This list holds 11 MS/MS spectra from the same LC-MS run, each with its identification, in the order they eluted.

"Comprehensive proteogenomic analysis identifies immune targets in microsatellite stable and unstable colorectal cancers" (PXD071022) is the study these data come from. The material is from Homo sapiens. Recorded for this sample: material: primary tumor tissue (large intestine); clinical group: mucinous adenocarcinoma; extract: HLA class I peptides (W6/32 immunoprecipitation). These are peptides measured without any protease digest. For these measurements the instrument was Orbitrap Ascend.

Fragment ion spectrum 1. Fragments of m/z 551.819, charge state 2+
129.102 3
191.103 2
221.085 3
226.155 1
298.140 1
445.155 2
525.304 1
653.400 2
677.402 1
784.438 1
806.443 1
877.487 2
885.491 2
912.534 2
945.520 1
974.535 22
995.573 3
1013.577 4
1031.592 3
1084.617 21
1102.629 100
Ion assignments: 191.103 = y2 | 226.155 = b2 | 298.140 = int PAE | 525.304 = b5 | 653.400 = b6 | 677.402 = y6 | 806.443 = y7 | 877.487 = y8 | 912.534 = b8 | 974.535 = y9 | 995.573 = b9-18 | 1013.577 = b9 | 1102.629 = parent
Putative peptide: KPAEVKKMTA
Certainty: almost certain, 99%
Calculated monoisotopic mass: 1101.6216 Da
Matched intensity: 80%
Measured neutral mass: 1101.623 Da
Residues the ladder does not order: K7-M8

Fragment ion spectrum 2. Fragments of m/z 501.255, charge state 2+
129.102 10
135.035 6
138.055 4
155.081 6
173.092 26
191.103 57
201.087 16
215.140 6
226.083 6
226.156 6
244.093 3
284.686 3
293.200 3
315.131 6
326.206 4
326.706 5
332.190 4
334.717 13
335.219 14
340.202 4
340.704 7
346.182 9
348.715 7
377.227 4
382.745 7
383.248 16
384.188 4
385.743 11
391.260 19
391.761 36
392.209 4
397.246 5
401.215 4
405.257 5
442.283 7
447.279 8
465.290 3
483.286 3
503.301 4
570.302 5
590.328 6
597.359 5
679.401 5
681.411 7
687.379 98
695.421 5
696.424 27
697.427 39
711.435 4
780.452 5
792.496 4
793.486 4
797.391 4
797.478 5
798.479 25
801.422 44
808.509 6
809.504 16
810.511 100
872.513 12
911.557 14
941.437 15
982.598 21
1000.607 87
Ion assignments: 173.092 = a2 | 201.087 = b2 | 315.131 = b3 | 392.209 = y7-18^2+ | 401.215 = y7^2+ | 570.302 = int PSRTQ | 590.328 = y5 | 687.379 = y6 | 801.422 = y7
Putative peptide: AENPSRTQV
Certainty: almost certain, 98%
Calculated monoisotopic mass: 1000.4938 Da
Matched intensity: 22%
Measured neutral mass: 1000.495 Da
Residues the ladder does not order: A1-E2, S5-V9

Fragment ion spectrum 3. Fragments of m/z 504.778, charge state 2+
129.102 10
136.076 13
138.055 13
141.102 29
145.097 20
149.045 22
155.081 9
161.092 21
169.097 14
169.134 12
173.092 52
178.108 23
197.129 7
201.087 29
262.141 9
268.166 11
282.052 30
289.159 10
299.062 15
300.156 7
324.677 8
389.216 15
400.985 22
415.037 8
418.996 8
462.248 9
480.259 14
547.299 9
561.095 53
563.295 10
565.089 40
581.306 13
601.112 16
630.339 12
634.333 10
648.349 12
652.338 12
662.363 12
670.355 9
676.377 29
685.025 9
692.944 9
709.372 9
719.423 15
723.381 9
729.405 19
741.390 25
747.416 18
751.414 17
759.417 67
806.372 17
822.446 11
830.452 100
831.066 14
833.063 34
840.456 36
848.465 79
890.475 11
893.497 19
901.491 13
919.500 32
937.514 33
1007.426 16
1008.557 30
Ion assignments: 141.102 = a2 | 145.097 = int TA-28 | 155.081 = int TA-18 | 161.092 = y2 | 169.097 = b2 | 169.134 = int PV-28 | 173.092 = int TA | 197.129 = int PV | 262.141 = y3 | 268.166 = b3 | 324.677 = b7^2+ | 547.299 = b6 | 581.306 = y6-18 | 630.339 = b7-18 | 648.349 = b7 | 652.338 = y7-18 | 670.355 = y7 | 719.423 = a8 | 723.381 = y8-18 | 729.405 = b8-18 | 741.390 = y8 | 747.416 = b8 | 822.446 = y9-18 | 830.452 = b9-18 | 840.456 = y9 | 848.465 = b9 | 901.491 = b10-18 | 919.500 = b10 | 937.514 = y10
Putative peptide: APVAAHTVTAA
Certainty: almost certain, 99%
Calculated monoisotopic mass: 1007.5400 Da
Matched intensity: 49%
Measured neutral mass: 1007.541 Da
Residues the ladder does not order: A5-H6

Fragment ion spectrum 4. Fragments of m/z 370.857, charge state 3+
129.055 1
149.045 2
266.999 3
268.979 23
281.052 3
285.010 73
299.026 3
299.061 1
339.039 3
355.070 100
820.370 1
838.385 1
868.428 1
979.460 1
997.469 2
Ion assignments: 868.428 = y7 | 979.460 = b8 | 997.469 = y8
Putative peptide: IEDQAREHI
Certainty: highly likely, 90%
Calculated monoisotopic mass: 1109.5465 Da
Matched intensity: 2%
Measured neutral mass: 1109.549 Da
Residues the ladder does not order: D3-H8

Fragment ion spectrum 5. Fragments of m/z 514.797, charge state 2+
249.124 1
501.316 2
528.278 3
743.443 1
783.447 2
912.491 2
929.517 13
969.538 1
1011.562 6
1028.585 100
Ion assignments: 501.316 = y4 | 528.278 = b4 | 743.443 = y6 | 783.447 = b6 | 1028.585 = parent
Putative peptide: RELEVRQV
Certainty: highly likely, 85%
Other contenders: VWLEQVRV (less likely, 5%)
Another sequence also explains some of the peaks.
Calculated monoisotopic mass: 1027.5774 Da
Matched intensity: 83%
Measured neutral mass: 1027.579 Da
Residues the ladder does not order: R1-E2, L3-E4, V5-R6, Q7-V8

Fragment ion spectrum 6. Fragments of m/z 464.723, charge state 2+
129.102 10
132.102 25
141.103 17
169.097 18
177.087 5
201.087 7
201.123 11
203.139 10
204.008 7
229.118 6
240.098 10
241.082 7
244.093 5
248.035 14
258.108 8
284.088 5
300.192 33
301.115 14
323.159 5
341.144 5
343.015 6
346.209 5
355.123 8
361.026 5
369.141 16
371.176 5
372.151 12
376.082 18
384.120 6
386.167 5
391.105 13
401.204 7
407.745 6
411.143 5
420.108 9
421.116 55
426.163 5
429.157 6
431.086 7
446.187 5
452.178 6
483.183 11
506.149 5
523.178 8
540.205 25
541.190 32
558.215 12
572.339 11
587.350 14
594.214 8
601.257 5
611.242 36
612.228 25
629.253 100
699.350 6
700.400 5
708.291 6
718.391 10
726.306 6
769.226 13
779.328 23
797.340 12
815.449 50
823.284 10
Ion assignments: 132.102 = y1 | 141.103 = int AP-28 | 169.097 = int AP | 203.139 = y2 | 240.098 = b2-18 | 241.082 = b2-17 | 244.093 = int GDA | 258.108 = b2 | 300.192 = y3 | 301.115 = int QGD | 341.144 = int GDAP | 369.141 = b3-17 | 372.151 = int QGDA | 386.167 = b3 | 426.163 = b4-17 | 540.205 = b5-18 | 541.190 = b5-17 | 558.215 = b5 | 601.257 = a6 | 611.242 = b6-18 | 612.228 = b6-17 | 629.253 = b6 | 708.291 = b7-18 | 726.306 = b7 | 779.328 = b8-18 | 797.340 = b8
Putative peptide: QEQGDAPAI
Certainty: almost certain, 99%
Calculated monoisotopic mass: 927.4298 Da
Matched intensity: 54%
Measured neutral mass: 927.431 Da
Residues the ladder does not order: Q1-E2, G4-D5

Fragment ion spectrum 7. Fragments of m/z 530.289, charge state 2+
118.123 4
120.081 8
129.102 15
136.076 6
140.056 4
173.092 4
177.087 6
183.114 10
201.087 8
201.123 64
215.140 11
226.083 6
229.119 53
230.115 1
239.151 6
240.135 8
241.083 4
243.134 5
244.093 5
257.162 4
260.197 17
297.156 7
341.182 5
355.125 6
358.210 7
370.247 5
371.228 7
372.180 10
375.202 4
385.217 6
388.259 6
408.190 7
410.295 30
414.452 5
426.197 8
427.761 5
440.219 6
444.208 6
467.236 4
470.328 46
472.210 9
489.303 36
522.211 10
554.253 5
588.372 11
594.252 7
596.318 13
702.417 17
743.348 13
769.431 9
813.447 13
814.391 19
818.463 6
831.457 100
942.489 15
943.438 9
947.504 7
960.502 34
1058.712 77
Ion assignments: 201.123 = a2 | 226.083 = int EN-18 | 229.119 = b2 | 230.115 = int TQ | 244.093 = int EN | 257.162 = int QK | 260.197 = y2 | 358.210 = int TQK | 370.247 = y3-18 | 371.228 = y3-17 | 388.259 = y3 | 444.208 = int ENVT | 489.303 = y4 | 588.372 = y5 | 702.417 = y6 | 813.447 = y7-18 | 831.457 = y7 | 942.489 = y8-18 | 960.502 = y8
Putative peptide: VEENVTQKI
Certainty: almost certain, 99%
Calculated monoisotopic mass: 1058.5608 Da
Matched intensity: 48%
Measured neutral mass: 1058.563 Da
Residues the ladder does not order: K8-I9

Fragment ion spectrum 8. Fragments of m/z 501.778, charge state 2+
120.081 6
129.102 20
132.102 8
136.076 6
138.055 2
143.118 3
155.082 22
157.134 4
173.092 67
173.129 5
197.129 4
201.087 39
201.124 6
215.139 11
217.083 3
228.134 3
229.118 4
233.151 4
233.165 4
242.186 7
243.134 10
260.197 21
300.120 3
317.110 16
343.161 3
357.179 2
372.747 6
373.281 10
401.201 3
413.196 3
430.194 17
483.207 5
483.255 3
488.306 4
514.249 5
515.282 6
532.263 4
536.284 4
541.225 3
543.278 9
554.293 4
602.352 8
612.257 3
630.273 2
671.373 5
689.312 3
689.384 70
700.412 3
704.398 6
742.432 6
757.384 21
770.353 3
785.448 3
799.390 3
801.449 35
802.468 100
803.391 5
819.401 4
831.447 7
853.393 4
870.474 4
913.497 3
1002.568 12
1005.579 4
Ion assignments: 132.102 = y1 | 173.092 = a2 | 173.129 = int IS-28 | 201.087 = b2 | 201.124 = int IS | 215.139 = int EI-28 | 229.118 = int DL | 242.186 = y2-18 | 243.134 = int EI | 260.197 = y2 | 317.110 = int SND | 343.161 = int NDL | 373.281 = y3 | 401.201 = b4 | 430.194 = int ISND | 488.306 = y4 | 602.352 = y5 | 612.257 = b6-18 | 630.273 = b6 | 671.373 = y6-18 | 689.384 = y6 | 785.448 = y7-17 | 802.468 = y7 | 913.497 = y8-18
Putative peptide: AEISNDLKI
Certainty: almost certain, 99%
Calculated monoisotopic mass: 1001.5393 Da
Matched intensity: 62%
Measured neutral mass: 1001.541 Da
Residues the ladder does not order: A1-E2

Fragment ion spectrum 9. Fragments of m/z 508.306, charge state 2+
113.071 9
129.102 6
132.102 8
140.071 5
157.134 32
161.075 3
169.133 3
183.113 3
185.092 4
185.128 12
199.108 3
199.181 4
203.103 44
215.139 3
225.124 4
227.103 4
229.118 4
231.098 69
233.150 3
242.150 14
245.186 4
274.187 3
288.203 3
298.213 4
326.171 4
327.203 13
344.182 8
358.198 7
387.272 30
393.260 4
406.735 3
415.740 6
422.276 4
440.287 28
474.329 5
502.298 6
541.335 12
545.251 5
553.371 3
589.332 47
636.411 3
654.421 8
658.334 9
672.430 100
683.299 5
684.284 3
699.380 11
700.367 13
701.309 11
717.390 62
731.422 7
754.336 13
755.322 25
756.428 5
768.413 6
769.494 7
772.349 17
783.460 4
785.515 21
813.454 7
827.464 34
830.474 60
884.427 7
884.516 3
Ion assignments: 132.102 = y1 | 203.103 = a2 | 215.139 = y2-18 | 231.098 = b2 | 233.150 = y2 | 326.171 = b3-18 | 327.203 = int PTK | 344.182 = b3 | 393.260 = y7^2+ | 440.287 = int IPTK | 474.329 = y4 | 541.335 = int PTKIT | 654.421 = y6-18 | 672.430 = y6 | 783.460 = b7 | 785.515 = y7 | 884.516 = b8
Putative peptide: TEIPTKITI
Certainty: almost certain, 99%
Calculated monoisotopic mass: 1014.5961 Da
Matched intensity: 38%
Measured neutral mass: 1014.597 Da
Residues the ladder does not order: T1-E2, P4-T5, K6-I7

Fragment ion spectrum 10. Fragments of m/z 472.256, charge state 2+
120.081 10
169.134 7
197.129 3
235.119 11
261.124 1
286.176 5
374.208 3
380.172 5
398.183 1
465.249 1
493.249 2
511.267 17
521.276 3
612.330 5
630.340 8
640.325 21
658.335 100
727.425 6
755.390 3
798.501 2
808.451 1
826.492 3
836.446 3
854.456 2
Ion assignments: 120.081 = imm(F) | 169.134 = int PV-28 | 197.129 = int PV | 235.119 = b2 | 261.124 = int PY | 286.176 = y3 | 374.208 = int PYL | 380.172 = b3-18 | 398.183 = b3 | 511.267 = b4 | 521.276 = int PYLF | 630.340 = a5 | 640.325 = b5-18 | 658.335 = b5 | 755.390 = b6 | 836.446 = b7-18 | 854.456 = b7
Putative peptide: HPYLFPVA
Certainty: almost certain, 99%
Calculated monoisotopic mass: 942.4963 Da
Matched intensity: 91%
Measured neutral mass: 942.497 Da
Residues the ladder does not order: H1-P2

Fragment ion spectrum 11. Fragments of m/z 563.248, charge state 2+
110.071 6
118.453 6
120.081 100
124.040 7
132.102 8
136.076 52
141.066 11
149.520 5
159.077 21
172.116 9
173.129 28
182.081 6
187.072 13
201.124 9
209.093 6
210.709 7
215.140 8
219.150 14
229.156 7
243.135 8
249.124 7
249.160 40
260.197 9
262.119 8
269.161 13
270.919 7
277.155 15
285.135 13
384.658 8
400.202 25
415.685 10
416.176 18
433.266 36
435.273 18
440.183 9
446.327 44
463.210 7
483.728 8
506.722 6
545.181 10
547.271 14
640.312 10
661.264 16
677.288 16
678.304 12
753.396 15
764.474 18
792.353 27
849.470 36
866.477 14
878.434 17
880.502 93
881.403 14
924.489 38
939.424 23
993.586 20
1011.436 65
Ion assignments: 110.071 = imm(H) | 120.081 = imm(F) | 132.102 = y1 | 159.077 = a2 | 187.072 = b2 | 400.202 = y3 | 416.176 = int MFH | 547.271 = y4 | 792.353 = y6 | 939.424 = y7
Putative peptide: GEFNMFHMI
Certainty: almost certain, 99%
Calculated monoisotopic mass: 1124.4783 Da
Matched intensity: 23%
Measured neutral mass: 1124.481 Da
Residues the ladder does not order: G1-E2, N4-M5, H7-M8